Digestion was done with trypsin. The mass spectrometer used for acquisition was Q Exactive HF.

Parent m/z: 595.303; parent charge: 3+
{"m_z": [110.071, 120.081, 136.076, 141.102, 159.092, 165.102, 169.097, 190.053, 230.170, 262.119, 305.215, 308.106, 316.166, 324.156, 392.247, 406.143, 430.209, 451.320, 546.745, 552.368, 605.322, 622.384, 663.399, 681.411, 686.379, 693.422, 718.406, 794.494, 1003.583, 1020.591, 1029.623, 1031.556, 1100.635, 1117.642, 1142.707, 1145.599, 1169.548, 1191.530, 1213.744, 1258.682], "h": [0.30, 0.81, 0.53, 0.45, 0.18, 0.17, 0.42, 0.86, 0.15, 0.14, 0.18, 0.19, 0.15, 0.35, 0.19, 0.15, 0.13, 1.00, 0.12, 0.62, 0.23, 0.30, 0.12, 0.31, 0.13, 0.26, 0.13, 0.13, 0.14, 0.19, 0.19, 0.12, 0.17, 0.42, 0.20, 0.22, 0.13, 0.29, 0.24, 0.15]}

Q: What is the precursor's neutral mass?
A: Neutral mass = 3 × (m/z − 1.00728) = 1782.887 Da.

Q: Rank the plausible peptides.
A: (ac)-M(ox)FC(cam)VAPPELETK(tmtpro)
Confidence: secure
Other possibilities: none

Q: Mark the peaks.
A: {"451.32": "y1", "552.37": "y2", "681.41": "y3", "794.49": "y4", "1020.59": "y6", "1117.64": "y7", "190.05": "b1", "663.40": "y3-H2O", "141.10": "internal-AP-CO", "169.10": "internal-AP", "308.11": "internal-FC(cam)", "324.16": "internal-PPE", "120.08": "imm F", "305.22": "tag ion"}